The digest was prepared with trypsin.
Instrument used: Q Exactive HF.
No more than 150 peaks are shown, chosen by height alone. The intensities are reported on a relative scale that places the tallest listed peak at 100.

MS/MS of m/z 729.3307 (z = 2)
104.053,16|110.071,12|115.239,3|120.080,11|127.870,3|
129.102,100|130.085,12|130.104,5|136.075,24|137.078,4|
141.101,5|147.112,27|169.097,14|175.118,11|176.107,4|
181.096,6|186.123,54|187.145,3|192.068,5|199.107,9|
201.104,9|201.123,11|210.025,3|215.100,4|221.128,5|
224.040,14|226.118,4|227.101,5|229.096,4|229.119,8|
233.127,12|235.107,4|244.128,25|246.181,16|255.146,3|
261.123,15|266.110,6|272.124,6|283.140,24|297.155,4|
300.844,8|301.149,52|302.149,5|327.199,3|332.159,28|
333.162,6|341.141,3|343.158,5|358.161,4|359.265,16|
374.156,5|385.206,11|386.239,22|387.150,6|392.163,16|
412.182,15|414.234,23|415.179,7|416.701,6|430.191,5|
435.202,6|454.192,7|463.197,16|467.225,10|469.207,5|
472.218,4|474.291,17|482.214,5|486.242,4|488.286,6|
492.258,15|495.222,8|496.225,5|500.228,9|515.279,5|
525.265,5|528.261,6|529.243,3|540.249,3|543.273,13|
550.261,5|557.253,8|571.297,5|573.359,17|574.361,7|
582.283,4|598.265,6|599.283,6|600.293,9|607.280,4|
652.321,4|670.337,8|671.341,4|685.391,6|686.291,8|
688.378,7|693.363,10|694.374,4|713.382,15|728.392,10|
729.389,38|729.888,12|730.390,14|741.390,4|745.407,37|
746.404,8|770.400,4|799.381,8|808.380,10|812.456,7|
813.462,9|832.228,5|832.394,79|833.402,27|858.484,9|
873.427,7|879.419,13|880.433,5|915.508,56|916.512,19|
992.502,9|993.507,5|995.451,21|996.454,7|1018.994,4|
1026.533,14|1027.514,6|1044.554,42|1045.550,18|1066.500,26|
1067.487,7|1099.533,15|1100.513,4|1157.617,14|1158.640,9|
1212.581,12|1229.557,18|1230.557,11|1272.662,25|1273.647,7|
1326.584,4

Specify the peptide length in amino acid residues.
Number of residues: 12.

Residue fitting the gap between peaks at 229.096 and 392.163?
Here the gap is 163.067, a match for tyrosine (Y) with its residue mass of 163.063.

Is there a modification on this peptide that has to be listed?
Negative.

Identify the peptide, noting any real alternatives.
MPYAYPQDVSMR
Estimated confidence: 99%
Could also be: none found

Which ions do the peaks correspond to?
175.118 y1+
492.258 y4+
607.280 y5+
832.394 y7+
416.701 y7++
995.451 y8+
1066.500 y9+
1229.557 y10+
229.096 b2+
392.163 b3+
463.197 b4+
374.156 b3-H2O+
201.104 a2+
435.202 a4+
104.053 immonium M
136.075 immonium Y
137.078 immonium Y M+1
833.402 y7+ M+1
996.454 y8+ M+1
1230.557 y10+ M+1

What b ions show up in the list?
b2, b3 and b4.

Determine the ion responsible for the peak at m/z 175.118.
mz=175.118; ion=y1+; description=the last residue (R), charge 1+

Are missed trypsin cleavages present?
Zero.